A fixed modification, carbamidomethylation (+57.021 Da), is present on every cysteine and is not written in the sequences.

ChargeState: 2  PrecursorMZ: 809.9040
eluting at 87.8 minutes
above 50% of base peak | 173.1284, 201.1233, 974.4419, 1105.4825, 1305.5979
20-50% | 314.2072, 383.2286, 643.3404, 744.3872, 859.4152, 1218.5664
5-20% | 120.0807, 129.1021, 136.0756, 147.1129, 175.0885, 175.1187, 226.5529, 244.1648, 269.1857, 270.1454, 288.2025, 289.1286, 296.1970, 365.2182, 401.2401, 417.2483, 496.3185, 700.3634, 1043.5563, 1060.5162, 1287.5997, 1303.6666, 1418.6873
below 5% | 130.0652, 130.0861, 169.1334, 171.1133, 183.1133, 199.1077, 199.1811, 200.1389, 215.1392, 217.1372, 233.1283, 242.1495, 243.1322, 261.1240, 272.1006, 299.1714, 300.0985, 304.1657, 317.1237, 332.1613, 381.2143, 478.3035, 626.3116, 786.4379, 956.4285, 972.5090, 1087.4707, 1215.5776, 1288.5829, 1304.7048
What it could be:
- SILSLMDN[Deamidated]TPEEIR (prob. 99%)
Modifications: deamidation on N8
Monoisotopic mass: 1617.7920 Da
Precursor mass error: +0.9 ppm
Protein match: Ornithine carbamoyltransferase (argF, H9UC34)
Position in protein: 9-22
Organism: Fervidobacterium pennivorans
Observed mass: 1617.793 Da
Stretches of unproven order: S1-I2, P10-E11
Fragment ions: 201.12: b2; 1105.48: y9; 173.13: a2; 974.44: y8; 1305.60: y11; 744.39: y6; 383.23: b4-H2O; 643.34: y5; 859.42: y7; 1218.57: y10; 314.21: b3; 1418.69: y12; 296.20: b3-H2O; 175.12: y1; 288.20: y2; 401.24: b4; 417.25: y3; 332.16: internal-SLM; 1087.47: y9-H2O; 956.43: y8-H2O; 199.11: internal-TP; 183.11: b2-H2O; 1288.58: y11-NH3; 626.31: y5-NH3; 243.13: internal-EI; 171.11: internal-TP-CO; 215.14: internal-EI-CO

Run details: Sample origin: Fervidobacterium pennivorans DSM 9078. The sample: strain: DSM 9078; genome: CP003260. The peptides result from digestion with trypsin. The data come from Orbitrap Exploris 480.